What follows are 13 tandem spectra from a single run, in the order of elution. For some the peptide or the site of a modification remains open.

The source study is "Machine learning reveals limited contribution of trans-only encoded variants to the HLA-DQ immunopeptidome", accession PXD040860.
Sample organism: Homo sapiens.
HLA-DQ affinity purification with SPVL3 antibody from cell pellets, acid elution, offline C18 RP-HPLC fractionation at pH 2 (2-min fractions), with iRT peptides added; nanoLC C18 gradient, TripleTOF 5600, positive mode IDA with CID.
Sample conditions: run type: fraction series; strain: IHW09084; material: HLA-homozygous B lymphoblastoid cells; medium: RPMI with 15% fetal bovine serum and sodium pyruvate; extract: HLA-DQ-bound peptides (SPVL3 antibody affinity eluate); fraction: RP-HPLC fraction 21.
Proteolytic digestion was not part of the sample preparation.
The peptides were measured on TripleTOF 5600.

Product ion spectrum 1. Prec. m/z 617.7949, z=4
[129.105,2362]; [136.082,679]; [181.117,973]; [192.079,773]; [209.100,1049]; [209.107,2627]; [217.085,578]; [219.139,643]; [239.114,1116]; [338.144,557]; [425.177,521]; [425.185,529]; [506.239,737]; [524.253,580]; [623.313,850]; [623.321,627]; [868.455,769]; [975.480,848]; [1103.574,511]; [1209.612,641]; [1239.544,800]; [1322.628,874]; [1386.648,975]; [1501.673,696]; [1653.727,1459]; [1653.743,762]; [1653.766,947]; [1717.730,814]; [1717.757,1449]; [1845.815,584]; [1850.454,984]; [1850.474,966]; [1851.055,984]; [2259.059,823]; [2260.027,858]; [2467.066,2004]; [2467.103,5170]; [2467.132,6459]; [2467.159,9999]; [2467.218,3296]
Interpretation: AHESVVKSEDFSLPAYM(+15.99)DRRD
Est. probability: 90%
Annotated peaks: 1386.648 -> y11; 1501.673 -> y12 +D; 1717.757 -> y14 +SE; 1845.815 -> y15 +K; 2260.027 -> y19; 209.100 -> b2 +AH; 338.144 -> b3 +E; 425.177 -> b4 +S; 524.253 -> b5 +V; 623.313 -> b6 +V; 1653.743 -> y14-CH4SO; 506.239 -> b5-H2O

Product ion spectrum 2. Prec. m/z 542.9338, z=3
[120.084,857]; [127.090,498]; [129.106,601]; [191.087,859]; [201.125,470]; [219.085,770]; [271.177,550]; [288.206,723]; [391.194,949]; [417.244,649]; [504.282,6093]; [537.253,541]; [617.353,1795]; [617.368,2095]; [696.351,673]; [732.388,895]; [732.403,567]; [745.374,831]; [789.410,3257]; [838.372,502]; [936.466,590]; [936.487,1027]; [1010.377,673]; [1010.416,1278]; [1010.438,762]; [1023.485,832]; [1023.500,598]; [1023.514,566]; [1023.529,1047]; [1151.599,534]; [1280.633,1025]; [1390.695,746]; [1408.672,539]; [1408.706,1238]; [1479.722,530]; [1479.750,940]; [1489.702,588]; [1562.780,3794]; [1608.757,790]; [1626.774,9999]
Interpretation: M(+15.99)AQEKSFGDISERL
Est. probability: 99%
Annotated peaks: 288.206 -> y2 +RL; 417.244 -> y3 +E; 504.282 -> y4 +S; 617.368 -> y5 +I; 732.388 -> y6 +D; 789.410 -> y7 +G; 936.487 -> y8 +F; 1023.514 -> y9 +S; 1151.599 -> y10 +K; 1280.633 -> y11 +E; 1408.706 -> y12 +Q; 1479.750 -> y13 +A; 838.372 -> b7; 1010.416 -> b9 +GD; 271.177 -> y2-NH3; 1390.695 -> y12-H2O; 696.351 -> y12-NH3++; 191.087 -> a2; 537.253 -> prec-NH3+++; 1626.774 -> prec; 201.125 -> internal IS

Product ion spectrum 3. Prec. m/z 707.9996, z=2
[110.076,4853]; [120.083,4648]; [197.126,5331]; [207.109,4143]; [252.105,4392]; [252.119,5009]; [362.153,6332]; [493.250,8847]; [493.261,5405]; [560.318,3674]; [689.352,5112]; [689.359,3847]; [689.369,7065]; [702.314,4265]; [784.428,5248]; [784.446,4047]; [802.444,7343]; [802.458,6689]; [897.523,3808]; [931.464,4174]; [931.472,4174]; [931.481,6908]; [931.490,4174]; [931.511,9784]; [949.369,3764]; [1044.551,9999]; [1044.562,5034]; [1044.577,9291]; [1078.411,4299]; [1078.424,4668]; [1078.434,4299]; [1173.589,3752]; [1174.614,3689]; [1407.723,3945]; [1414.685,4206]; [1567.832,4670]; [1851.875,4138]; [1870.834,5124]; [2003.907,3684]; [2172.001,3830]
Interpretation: VPLVLPLLVLLLL
Est. probability: 60%
Could also be: something unlisted, 40%
Annotated peaks: 197.126 -> b2 +VP

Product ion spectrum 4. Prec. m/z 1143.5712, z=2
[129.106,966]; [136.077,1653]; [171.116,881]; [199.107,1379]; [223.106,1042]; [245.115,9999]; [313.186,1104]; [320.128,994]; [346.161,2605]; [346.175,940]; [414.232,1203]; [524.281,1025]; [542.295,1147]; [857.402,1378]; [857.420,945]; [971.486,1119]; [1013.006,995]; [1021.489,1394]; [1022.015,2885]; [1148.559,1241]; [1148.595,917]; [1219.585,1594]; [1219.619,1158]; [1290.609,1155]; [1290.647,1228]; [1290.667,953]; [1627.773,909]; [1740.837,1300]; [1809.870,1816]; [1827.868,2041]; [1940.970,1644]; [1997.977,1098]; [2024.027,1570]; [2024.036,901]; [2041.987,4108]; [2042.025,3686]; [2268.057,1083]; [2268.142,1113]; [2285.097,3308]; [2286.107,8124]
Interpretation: TPSKQSNNKYAASSYLSLTPE
Est. probability: 99%
Annotated peaks: 245.115 -> y2 +PE; 346.161 -> y3 +T; 199.107 -> b2 +TP; 414.232 -> b4 +SK; 542.295 -> b5 +Q; 857.420 -> b8 +SNN; 1148.559 -> b10 +KY; 1219.619 -> b11 +A; 1290.647 -> b12 +A; 1627.773 -> b15 +SSY; 1740.837 -> b16 +L; 1827.868 -> b17 +S; 1940.970 -> b18 +L; 2042.025 -> b19 +T; 524.281 -> b5-H2O; 1809.870 -> b17-H2O; 2024.027 -> b19-H2O; 1013.006 -> b19-NH3++; 171.116 -> a2; 313.186 -> internal PSK; 136.077 -> imm(Y)

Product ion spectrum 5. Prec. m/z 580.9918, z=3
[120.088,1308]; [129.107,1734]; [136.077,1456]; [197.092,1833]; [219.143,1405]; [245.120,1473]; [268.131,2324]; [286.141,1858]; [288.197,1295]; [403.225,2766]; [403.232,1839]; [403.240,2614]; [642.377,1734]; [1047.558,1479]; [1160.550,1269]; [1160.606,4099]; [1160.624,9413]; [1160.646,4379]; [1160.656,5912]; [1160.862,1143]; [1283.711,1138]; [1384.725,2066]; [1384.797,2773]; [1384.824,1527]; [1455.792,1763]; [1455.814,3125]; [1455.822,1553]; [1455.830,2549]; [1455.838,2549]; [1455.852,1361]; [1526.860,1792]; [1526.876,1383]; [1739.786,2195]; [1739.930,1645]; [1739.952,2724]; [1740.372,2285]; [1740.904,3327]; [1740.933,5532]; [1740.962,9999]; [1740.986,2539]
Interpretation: (+42.01)-ATAATSPALKRLDLRD
Est. probability: 90%
Annotated peaks: 403.232 -> y3 +LRD; 642.377 -> y11++; 1384.797 -> y12 +T; 1455.830 -> y13 +A; 1526.860 -> y14 +A; 286.141 -> b3 +(+42.01)-ATA; 197.092 -> b2-H2O; 268.131 -> b3-H2O; 1740.962 -> prec

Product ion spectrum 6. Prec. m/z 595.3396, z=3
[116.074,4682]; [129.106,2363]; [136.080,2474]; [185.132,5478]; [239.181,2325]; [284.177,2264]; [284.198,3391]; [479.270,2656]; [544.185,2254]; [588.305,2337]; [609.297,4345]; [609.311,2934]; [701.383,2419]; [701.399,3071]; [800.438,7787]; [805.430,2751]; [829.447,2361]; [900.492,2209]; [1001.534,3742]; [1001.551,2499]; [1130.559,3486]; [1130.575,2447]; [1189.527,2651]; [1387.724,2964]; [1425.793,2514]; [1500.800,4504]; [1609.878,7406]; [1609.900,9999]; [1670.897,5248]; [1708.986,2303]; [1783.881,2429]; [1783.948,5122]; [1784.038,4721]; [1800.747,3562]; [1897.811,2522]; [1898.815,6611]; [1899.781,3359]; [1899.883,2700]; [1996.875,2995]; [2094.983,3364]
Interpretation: IAVLEKETAQLREQVG
Est. probability: 99%
Annotated peaks: 588.305 -> y5; 701.399 -> y6 +L; 829.447 -> y7 +Q; 900.492 -> y8 +A; 1001.534 -> y9 +T; 1130.575 -> y10 +E; 1387.724 -> y12 +EK; 1500.800 -> y13 +L; 800.438 -> y14++ +V; 1670.897 -> y15 +A; 185.132 -> b2 +IA; 284.198 -> b3 +V; 1609.900 -> b14; 1708.986 -> b15 +V

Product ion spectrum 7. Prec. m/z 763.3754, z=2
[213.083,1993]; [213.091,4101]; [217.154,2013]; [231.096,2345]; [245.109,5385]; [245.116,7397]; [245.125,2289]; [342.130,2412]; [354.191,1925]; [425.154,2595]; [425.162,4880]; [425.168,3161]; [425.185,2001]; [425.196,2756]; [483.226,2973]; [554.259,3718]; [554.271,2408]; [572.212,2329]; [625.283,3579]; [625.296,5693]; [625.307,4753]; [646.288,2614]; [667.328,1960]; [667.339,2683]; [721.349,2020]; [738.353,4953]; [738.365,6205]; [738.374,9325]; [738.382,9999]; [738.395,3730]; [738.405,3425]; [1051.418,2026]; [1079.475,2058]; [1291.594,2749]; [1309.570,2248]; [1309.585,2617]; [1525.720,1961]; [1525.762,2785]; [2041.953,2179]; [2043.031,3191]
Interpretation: APQQEALPDETEVV
Est. probability: 90%
Annotated peaks: 217.154 -> y2 +VV; 554.259 -> b5; 625.296 -> b6 +A; 738.382 -> b7 +L; 1309.585 -> b12; 721.349 -> b7-NH3; 1291.594 -> b12-H2O; 342.130 -> internal PDE; 667.339 -> internal PQQEAL

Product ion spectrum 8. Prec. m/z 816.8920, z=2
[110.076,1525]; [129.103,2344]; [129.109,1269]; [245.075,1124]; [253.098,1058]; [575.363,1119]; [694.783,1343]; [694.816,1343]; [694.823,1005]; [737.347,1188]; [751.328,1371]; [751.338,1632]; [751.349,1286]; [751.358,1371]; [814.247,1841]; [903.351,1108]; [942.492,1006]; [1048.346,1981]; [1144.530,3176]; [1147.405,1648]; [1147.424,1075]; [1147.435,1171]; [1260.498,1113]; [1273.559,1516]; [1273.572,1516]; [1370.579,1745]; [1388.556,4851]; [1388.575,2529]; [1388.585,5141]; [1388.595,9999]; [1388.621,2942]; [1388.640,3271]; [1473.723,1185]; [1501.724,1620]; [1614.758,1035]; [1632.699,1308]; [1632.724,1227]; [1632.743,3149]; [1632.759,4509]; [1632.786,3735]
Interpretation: KLVSFHDDSDEDLL
Est. probability: 90%
Annotated peaks: 575.363 -> b5; 1144.530 -> b10; 1273.572 -> b11 +E; 1388.595 -> b12 +D; 751.349 -> b13++ +L; 903.351 -> y8-H2O; 1370.579 -> b12-H2O; 1632.786 -> prec

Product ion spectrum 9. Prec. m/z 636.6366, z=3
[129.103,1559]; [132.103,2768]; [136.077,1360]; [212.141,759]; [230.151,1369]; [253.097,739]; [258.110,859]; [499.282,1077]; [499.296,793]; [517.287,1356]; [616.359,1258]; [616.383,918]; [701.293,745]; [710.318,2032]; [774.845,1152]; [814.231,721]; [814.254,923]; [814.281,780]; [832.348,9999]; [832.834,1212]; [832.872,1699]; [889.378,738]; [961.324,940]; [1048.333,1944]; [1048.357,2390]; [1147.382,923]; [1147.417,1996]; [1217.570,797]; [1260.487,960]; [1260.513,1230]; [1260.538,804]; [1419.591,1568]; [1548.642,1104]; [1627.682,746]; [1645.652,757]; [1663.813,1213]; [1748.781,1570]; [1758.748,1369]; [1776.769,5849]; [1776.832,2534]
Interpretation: SSTKLVSFHDDSDEDLL
Est. probability: 90%
Annotated peaks: 132.103 -> y1 +L; 517.287 -> b5; 616.359 -> b6 +V; 1217.570 -> b11; 710.318 -> b13++ +SD; 1548.642 -> b14 +E; 774.845 -> b14++; 832.348 -> b15++ +D; 1776.769 -> b16 +L; 258.110 -> b3-H2O; 499.282 -> b5-H2O; 1645.652 -> b15-H2O; 1758.748 -> b16-H2O; 1748.781 -> a16

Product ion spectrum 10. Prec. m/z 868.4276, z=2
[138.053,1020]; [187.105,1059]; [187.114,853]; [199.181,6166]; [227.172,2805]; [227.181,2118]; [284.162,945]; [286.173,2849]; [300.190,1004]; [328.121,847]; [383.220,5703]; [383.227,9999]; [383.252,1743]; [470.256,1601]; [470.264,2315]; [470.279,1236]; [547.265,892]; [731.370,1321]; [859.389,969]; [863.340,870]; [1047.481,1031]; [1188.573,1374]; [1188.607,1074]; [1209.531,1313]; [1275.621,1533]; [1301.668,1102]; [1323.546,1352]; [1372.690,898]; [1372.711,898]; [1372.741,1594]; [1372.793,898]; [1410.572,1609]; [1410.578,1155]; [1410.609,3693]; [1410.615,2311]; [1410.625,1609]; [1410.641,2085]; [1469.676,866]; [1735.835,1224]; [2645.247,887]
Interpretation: IIVSNDQFRDLAEES
Est. probability: 90%
Annotated peaks: 1209.531 -> y10; 1323.546 -> y11 +N; 1410.615 -> y12 +S; 227.172 -> b2 +II; 1188.607 -> b10; 1301.668 -> b11 +L; 1372.711 -> b12 +A; 199.181 -> a2; 1735.835 -> prec; 300.190 -> internal IVS

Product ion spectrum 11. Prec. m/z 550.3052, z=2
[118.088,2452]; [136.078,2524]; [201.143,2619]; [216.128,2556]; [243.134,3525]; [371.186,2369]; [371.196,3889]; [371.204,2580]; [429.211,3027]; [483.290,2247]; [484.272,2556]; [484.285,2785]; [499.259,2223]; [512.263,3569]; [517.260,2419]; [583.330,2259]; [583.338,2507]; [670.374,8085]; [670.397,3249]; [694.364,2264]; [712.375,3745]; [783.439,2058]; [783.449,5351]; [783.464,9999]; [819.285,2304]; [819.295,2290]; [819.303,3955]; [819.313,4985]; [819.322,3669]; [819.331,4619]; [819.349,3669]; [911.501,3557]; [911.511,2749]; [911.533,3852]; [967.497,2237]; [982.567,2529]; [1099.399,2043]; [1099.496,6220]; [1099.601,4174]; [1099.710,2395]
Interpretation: EQLLVAEQAV
Est. probability: 95%
Annotated peaks: 118.088 -> y1 +V; 517.260 -> y5; 371.196 -> b3 +EQL; 484.272 -> b4 +L; 583.338 -> b5 +V; 783.439 -> b7 +AE; 911.501 -> b8 +Q; 499.259 -> y5-H2O; 712.375 -> y7-NH3

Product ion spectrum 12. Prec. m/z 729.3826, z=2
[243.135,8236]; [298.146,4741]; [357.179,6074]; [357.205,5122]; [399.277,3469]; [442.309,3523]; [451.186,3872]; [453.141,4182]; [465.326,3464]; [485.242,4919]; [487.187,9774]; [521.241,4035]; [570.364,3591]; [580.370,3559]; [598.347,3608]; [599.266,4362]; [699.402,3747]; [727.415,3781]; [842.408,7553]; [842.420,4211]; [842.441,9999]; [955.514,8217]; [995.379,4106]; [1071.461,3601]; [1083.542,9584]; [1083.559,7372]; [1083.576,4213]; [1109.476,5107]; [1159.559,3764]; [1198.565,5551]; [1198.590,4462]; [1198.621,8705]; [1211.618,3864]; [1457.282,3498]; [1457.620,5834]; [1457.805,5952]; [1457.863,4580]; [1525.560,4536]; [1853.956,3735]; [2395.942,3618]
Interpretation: KIDQIEDLQDQL
Est. probability: 90%
Annotated peaks: 598.347 -> b5; 842.420 -> b7 +ED; 955.514 -> b8 +L; 1083.576 -> b9 +Q; 1198.590 -> b10 +D; 243.135 -> y2-NH3; 357.179 -> y3-H2O; 485.242 -> y4-H2O; 1083.542 -> y9-H2O; 1198.565 -> y10-H2O

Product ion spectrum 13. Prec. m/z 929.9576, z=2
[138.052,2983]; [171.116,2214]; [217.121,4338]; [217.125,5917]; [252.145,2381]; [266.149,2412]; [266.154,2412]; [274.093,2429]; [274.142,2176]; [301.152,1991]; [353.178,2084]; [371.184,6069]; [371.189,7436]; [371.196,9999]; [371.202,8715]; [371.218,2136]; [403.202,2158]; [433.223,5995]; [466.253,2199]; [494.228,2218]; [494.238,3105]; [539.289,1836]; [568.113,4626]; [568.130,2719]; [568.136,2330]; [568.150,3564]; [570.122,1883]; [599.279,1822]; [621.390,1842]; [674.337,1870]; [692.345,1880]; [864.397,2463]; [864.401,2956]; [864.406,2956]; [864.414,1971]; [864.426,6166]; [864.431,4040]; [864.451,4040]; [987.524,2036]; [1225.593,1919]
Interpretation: VAVNSYYPTPPAPMPGPT
Est. probability: 90%
Annotated peaks: 217.121 -> y2 +PT; 274.142 -> y3 +G; 371.196 -> y4 +P; 599.279 -> y6 +PM; 864.426 -> y9 +PPA; 1225.593 -> y12 +YPT; 171.116 -> b2 +VA; 353.178 -> y4-H2O; 266.154 -> internal PPA; 301.152 -> internal VNS